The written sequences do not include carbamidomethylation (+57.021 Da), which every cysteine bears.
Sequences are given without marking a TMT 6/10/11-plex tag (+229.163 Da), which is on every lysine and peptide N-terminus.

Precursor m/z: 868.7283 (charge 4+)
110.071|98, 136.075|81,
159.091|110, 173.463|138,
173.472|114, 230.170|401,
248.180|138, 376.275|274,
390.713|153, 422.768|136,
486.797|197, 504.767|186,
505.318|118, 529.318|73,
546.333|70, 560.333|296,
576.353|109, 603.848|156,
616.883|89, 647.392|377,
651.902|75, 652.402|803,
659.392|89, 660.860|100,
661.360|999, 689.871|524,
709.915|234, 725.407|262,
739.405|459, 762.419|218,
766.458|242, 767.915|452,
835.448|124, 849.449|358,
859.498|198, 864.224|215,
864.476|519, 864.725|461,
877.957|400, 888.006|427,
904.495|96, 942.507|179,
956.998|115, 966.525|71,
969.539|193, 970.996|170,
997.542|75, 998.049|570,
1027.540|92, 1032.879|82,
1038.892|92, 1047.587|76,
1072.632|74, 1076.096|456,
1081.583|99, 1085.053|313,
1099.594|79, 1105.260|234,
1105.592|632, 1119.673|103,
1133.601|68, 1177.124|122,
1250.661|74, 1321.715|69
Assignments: y1 +K (376.28), y2 +E (505.32), y3 +A (576.35), y4 +A (647.39), y5 +D (762.42), y7++ +LK (616.88), y8++ +A (652.40), y9++ +D (709.92), y10++ +I (766.46), y11++ +W (859.50), y12++ +G (888.01), y13++ +Y (969.54), y14++ +G (998.05), y15++ +V (1047.59), y16++ +G (1076.10), y17++ +D (1133.60), y19++ +FS (1250.66), y22+++ +KEQ (1038.89), b3++ +QKE (422.77), b4++ +Q (486.80), b5++ +F (560.33), b6++ +S (603.85), b7 +D (1321.72), b7++ (661.36), b8++ +G (689.87), b9++ +V (739.41), b10++ +G (767.92), b11++ +Y (849.45), b12++ +G (877.96), b13++ +W (971.00), b14++ +I (1027.54), b15++ +D (1085.05), b17++ +AL (1177.12), b19+++ +KD (942.51), b22+++ +AAE (1032.88), precursor-H2O++++ (864.22), precursor-NH3++++ (864.48), imm Y (136.08), imm W (159.09), tag ion (230.17), precursor-NH3++++ M+1 (864.73)
Likeliest peptide: QKEQFSDGVGYGWIDALKDAAEK
Estimated confidence: near certain
Mods: only the fixed ones; Mass error: -0.5 ppm; Intensity explained: 78%; Bond coverage: 21 of 22; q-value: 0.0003; Neutral mass: 3470.884 Da

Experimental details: Sampled organism(s): Thermochaetoides thermophila. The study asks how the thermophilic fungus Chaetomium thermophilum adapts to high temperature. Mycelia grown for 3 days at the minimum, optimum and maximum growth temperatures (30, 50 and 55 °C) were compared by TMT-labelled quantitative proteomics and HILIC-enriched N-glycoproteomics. Sample conditions: strain: CGMCC 3.17990; material: mycelium; medium: CCM medium; time: 3 days growth; temperature: 30, 50 and 55 °C mixed in one TMT set; fraction: 7. Digest: trypsin. Instrument = Q Exactive Plus; fragmentation = HCD.